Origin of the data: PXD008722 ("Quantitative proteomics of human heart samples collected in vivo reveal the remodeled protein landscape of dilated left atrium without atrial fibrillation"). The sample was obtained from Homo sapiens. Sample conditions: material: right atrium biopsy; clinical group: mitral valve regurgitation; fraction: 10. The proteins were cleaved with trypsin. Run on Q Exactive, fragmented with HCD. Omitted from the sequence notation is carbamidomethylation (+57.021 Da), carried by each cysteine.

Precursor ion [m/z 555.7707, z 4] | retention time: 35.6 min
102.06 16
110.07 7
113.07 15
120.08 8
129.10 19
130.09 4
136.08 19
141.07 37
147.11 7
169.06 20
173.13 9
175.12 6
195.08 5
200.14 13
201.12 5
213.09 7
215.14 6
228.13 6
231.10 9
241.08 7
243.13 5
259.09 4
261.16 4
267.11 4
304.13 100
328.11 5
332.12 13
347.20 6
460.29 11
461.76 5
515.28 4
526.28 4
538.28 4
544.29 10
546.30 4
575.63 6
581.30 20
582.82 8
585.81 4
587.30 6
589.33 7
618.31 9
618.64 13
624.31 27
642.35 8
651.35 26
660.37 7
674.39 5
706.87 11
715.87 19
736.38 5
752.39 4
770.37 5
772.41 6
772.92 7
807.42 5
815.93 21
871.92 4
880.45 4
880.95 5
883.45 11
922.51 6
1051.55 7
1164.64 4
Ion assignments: 147.11: y1 +K, 261.16: y2 +N, 546.30: y4 +RE, 674.39: y5 +K, 922.51: y7 +TF, 461.76: y7^2, 1051.55: y8 +E, 526.28: y8^2, 1164.64: y9 +L, 582.82: y9^2, 651.35: y10^2 +H, 715.87: y11^2 +E, 772.41: y12^2 +L, 515.28: y12^3, 815.93: y13^2 +S, 544.29: y13^3, 880.45: y14^2 +E, 587.30: y14^3, 169.06: b2 +N[Ammonia-loss]A, 332.12: b3 +Y, 129.10: y1-H2O, 130.09: y1-NH3, 642.35: y10-H2O^2, 706.87: y11-H2O^2, 807.42: y13-NH3^2, 141.07: a2, 304.13: a3, 173.13: internal SL-CO, 201.12: internal SL, 213.09: internal ET-H2O, 215.14: internal LE-CO, 231.10: internal ET, 241.08: internal EE-H2O, 243.13: internal LE, 259.09: internal EE, 267.11: internal EH, 102.06: immonium E, 110.07: immonium H, 120.08: immonium F, 136.08: immonium Y, 772.92: y12^2+i, 880.95: y14^2+i
Possible sequences:
  N[Ammonia-loss]AYEESLEHLETFKRENK (75%)
Precursor neutral mass: 2219.054 Da